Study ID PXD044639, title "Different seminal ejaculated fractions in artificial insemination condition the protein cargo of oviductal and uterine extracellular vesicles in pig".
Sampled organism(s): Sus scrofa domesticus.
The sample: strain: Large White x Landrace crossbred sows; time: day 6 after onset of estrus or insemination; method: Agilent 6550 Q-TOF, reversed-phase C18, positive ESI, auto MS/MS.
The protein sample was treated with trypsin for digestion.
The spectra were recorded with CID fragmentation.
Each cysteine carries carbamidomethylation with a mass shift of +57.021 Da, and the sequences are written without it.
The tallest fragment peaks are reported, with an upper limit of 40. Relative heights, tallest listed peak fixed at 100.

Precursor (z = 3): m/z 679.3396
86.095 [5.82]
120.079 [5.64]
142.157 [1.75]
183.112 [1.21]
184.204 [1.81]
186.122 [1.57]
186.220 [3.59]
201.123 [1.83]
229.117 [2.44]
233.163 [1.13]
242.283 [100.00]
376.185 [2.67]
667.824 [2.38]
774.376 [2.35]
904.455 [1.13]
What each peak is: [(667.824, "y11++"), (774.376, "y13++"), (904.455, "y15++"), (229.117, "b2"), (376.185, "b3"), (201.123, "a2"), (86.095, "L/I immonium"), (120.079, "F immonium")]
Best hit: LDFINVLSYDLHGSWEK [0.90]
Calculated monoisotopic mass: 2035.0051 Da
Precursor mass error: -4.0 ppm
Matched intensity: 18%
Cleavages seen: 4 of 16
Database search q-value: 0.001
Neutral mass: 2034.997 Da
Termini: one end was not made by the enzyme